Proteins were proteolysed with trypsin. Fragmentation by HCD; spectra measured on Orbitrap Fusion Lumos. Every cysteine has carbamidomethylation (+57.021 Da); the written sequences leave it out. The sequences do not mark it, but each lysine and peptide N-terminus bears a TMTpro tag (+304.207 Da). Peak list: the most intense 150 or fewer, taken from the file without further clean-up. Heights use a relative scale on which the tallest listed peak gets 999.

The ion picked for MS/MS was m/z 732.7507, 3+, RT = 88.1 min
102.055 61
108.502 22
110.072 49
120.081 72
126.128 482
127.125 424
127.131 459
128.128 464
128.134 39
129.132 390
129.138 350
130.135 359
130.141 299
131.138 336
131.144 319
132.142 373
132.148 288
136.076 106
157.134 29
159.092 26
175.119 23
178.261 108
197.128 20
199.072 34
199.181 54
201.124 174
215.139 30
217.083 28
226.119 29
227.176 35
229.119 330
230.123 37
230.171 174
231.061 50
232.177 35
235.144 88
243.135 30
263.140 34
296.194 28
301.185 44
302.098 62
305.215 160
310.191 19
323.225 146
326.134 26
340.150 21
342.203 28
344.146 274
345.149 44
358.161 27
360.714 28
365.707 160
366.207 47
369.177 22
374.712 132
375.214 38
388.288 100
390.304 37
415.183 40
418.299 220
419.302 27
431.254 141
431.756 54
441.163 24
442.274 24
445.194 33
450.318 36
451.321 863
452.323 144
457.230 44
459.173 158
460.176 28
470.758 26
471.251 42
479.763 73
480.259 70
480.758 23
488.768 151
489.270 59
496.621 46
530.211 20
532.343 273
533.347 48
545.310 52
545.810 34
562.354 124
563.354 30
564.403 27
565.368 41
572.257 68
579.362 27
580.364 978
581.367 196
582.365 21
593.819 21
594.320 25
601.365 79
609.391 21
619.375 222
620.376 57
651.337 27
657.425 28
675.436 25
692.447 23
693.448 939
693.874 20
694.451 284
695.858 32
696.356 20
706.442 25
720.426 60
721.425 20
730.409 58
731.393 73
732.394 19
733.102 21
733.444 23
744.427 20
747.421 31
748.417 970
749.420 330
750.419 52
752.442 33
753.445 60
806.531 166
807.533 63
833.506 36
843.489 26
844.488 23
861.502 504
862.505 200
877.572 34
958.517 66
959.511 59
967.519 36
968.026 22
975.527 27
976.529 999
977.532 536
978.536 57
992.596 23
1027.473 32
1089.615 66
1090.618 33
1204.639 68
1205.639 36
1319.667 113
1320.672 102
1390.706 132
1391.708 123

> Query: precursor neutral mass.
Neutral mass: 2195.230 Da; formula: (m/z − 1.00728) × 3.

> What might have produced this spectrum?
{"LNSELDLDDAILEK": 0.99}

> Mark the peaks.
mz,ion
451.321,y1
580.364,y2
693.448,y3
806.531,y4
877.572,y5
992.596,y6
418.299,b1
532.343,b2
619.375,b3
748.417,b4
861.502,b5
976.529,b6
1089.615,b7
1204.639,b8
1319.667,b9
1390.706,b10
562.354,y2-H2O
675.436,y3-H2O
545.310,y7-H2O++
601.365,b3-H2O
730.409,b4-H2O
843.489,b5-H2O
958.517,b6-H2O
390.304,a1
720.426,a4
833.506,a5
199.072,SE-H2O internal
199.181,IL-CO internal
201.124,LD-CO internal
215.139,EL-CO internal
217.083,SE internal
227.176,IL internal
229.119,LD internal
231.061,DD internal
243.135,EL internal
302.098,DDA internal
340.150,ELD-H2O internal
342.203,LDL internal
344.146,DLD internal
358.161,ELD internal
415.183,LDDA internal
445.194,SELD internal
457.230,LDLD internal
459.173,DLDD internal
102.055,immonium E
305.215,whole tag
126.128,reporter
127.125,reporter
127.131,reporter
128.128,reporter
128.134,reporter
129.132,reporter
129.138,reporter
130.135,reporter
130.141,reporter
131.138,reporter
131.144,reporter
132.142,reporter
132.148,reporter
230.123,LD internal isotope
345.149,DLD internal isotope
419.302,b1 isotope
452.323,y1 isotope
460.176,DLDD internal isotope
533.347,b2 isotope
545.810,y7-H2O++ isotope
563.354,y2-H2O isotope
581.367,y2 isotope
582.365,y2 2nd isotope
620.376,b3 isotope
694.451,y3 isotope
721.425,a4 isotope
749.420,b4 isotope
750.419,b4 2nd isotope
807.533,y4 isotope
844.488,b5-H2O isotope
862.505,b5 isotope
977.532,b6 isotope
978.536,b6 2nd isotope
1090.618,b7 isotope
1205.639,b8 isotope
1320.672,b9 isotope
1391.708,b10 isotope

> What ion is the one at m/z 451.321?
Identity of m/z 451.321: y1 - the last residue (K), charge 1+.

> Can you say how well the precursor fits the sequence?
Since the calculated m/z is 732.7467, the error works out to +5.5 ppm.

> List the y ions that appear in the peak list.
y1, y2, y3, y4, y5 and y6.

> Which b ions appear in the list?
b1, b2, b3, b4, b5, b6, b7, b8, b9 and b10.